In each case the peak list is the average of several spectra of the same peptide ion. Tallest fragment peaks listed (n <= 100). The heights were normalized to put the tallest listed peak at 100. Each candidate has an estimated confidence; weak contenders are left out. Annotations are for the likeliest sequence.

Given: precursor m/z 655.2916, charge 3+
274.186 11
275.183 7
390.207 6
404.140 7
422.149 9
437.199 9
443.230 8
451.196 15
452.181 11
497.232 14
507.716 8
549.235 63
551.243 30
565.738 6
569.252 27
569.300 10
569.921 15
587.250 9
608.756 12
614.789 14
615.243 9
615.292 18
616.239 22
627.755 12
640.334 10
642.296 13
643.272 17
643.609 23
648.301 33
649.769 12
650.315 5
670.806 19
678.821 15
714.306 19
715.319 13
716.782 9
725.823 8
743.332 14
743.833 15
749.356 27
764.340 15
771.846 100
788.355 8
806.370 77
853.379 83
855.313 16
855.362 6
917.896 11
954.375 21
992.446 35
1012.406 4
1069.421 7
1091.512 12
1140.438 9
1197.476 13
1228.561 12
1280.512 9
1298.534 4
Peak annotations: 274.186: y2+ +VR; 549.235: y4+ +C[+57.0215]D; 648.301: y5+ +V; 749.356: y6+ +T; 806.370: y7+ +G; 992.446: y8+ +W; 1091.512: y9+ +V; 1228.561: y10+ +H; 614.789: y10++; 678.821: y11++ +Q; 743.332: y12++ +E; 771.846: y13++ +G; 853.379: y14++ +Y; 569.252: y14+++; 917.896: y15++ +E; 422.149: b3+ +EEY; 788.355: y7-H2O+; 404.140: b3-H2O+; 855.313: b7-H2O+; 954.375: b8-H2O+; 1197.476: b10-H2O+; 1298.534: b11-H2O+; 649.769: b11-H2O++; 452.181: int(GEQH); 615.292: y10++ isotope; 743.833: y12++ isotope
Call: EEYGEQHVWGTVC[+57.0215]DVR
Est. probability: 0.99
Other contenders: none found
Monoisotopic mass: 1962.8530 Da; Explained intensity: 64%; Stretches of unproven order: C13-D14, V15-R16

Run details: The sample was sourced from Zea mays. MS2 fragmentation method: CID.